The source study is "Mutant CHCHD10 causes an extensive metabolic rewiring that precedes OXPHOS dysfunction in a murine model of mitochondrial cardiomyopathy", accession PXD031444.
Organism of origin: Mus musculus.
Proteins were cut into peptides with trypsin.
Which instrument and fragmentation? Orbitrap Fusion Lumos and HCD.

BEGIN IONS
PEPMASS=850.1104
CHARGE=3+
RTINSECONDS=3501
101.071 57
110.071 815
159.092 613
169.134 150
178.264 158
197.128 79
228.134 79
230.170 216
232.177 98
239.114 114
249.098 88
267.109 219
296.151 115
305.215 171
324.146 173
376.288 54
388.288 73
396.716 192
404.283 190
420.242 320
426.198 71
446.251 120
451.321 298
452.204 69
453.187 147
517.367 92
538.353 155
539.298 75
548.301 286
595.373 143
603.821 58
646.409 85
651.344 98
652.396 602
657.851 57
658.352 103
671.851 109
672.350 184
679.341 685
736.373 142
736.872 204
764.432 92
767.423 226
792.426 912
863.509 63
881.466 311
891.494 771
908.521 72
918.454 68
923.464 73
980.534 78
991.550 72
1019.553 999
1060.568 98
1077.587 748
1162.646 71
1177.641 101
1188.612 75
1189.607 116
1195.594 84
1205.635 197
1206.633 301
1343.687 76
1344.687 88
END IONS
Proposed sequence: (+304.21)-DQMLVQWHEPVNDGGSK(+304.21)
Conf.: 99%
Modified residues: a TMTpro tag on the N-terminus and a TMTpro tag on K17
Elemental formula: C99[13C]14H176N26[15N]4O34S
Calculated monoisotopic mass: 2547.3037 Da
Precursor error: +2.2 ppm
Protein: Titin (Ttn, A2ASS6)
Measured neutral mass: 2547.309 Da
Stretches of unproven order: none
Fragment matches:
  451.32 y1
  538.35 y2
  595.37 y3
  652.40 y4
  767.42 y5
  881.47 y6
  980.53 y7
  1077.59 y8
  539.30 y8^2
  1206.63 y9
  603.82 y9^2
  1343.69 y10
  672.35 y10^2
  420.24 b1
  548.30 b2
  679.34 b3
  792.43 b4
  891.49 b5
  1019.55 b6
  1205.64 b7
  671.85 b8^2
  736.37 b9^2
  1060.57 y8-NH3
  1189.61 y9-NH3
  1188.61 b7-NH3
  651.34 a3
  764.43 a4
  1177.64 a7
  169.13 PV-CO internal
  197.13 PV internal
  228.13 VQ internal
  239.11 HE-CO internal
  249.10 HE-H2O internal
  267.11 HE internal
  296.15 WH-CO internal
  324.15 WH internal
  426.20 PVND internal
  452.20 QWH internal
  453.19 WHE internal
  101.07 Imm-Q
  110.07 Imm-H
  159.09 Imm-W
  305.22 intact tag
  736.87 b9^2+i
  1344.69 y10+i